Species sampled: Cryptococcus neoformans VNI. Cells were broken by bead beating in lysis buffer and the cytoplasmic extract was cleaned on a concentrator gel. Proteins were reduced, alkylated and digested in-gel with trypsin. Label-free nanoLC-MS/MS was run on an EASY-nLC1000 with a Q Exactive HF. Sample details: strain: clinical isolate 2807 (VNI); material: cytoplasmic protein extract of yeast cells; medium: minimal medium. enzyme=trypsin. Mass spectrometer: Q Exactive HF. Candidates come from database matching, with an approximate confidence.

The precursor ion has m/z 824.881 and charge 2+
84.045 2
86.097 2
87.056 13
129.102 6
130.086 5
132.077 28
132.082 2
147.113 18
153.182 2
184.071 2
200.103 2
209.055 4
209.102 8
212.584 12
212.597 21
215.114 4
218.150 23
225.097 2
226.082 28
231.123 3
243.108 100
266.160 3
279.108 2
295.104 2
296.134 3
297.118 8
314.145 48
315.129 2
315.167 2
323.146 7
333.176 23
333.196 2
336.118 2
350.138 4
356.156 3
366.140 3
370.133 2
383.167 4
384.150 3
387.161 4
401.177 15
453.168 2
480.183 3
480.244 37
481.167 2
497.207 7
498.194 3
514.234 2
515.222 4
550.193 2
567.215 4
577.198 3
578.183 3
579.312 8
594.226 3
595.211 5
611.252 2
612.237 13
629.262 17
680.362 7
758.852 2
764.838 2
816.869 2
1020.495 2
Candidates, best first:
  NQASNNPENTVFDAK (99%)
Formula: C68H105N21O27
Theoretical neutral mass: 1647.7489 Da
Share of listed intensity explained: 74%
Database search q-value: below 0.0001
Source protein: Heat shock 70 kDa protein C (CNAG_06443, J9VW24)
Species: Cryptococcus neoformans
Neutral mass: 1647.747 Da
Stretches of unproven order: N1-Q2, P7-N9
Peak assignments:
84.045 2 Imm-E-H2O
86.097 2 n/a
87.056 13 a1
129.102 6 y1-H2O
130.086 5 y1-NH3
132.077 28 n/a
132.082 2 n/a
147.113 18 y1
153.182 2 n/a
184.071 2 n/a
200.103 2 internal QA
209.055 4 n/a
209.102 8 n/a
212.584 12 n/a
212.597 21 n/a
215.114 4 a2
218.150 23 y2
225.097 2 b2-H2O
226.082 28 b2-NH3
231.123 3 n/a
243.108 100 b2
266.160 3 n/a
279.108 2 n/a
295.104 2 n/a
296.134 3 b3-H2O
297.118 8 b3-NH3
314.145 48 b3
315.129 2 n/a
315.167 2 y3-H2O
323.146 7 n/a
333.176 23 y3
333.196 2 n/a
336.118 2 n/a
350.138 4 n/a
356.156 3 n/a
366.140 3 n/a
370.133 2 n/a
383.167 4 b4-H2O
384.150 3 b4-NH3
387.161 4 internal ASNN
401.177 15 b4
453.168 2 n/a
480.183 3 n/a
480.244 37 y4
481.167 2 n/a
497.207 7 b5-H2O
498.194 3 b5-NH3
514.234 2 n/a
515.222 4 b5
550.193 2 n/a
567.215 4 n/a
577.198 3 n/a
578.183 3 n/a
579.312 8 y5
594.226 3 n/a
595.211 5 n/a
611.252 2 b6-H2O
612.237 13 b6-NH3
629.262 17 b6
680.362 7 y6
758.852 2 y14-H2O 2+
764.838 2 n/a
816.869 2 n/a
1020.495 2 y9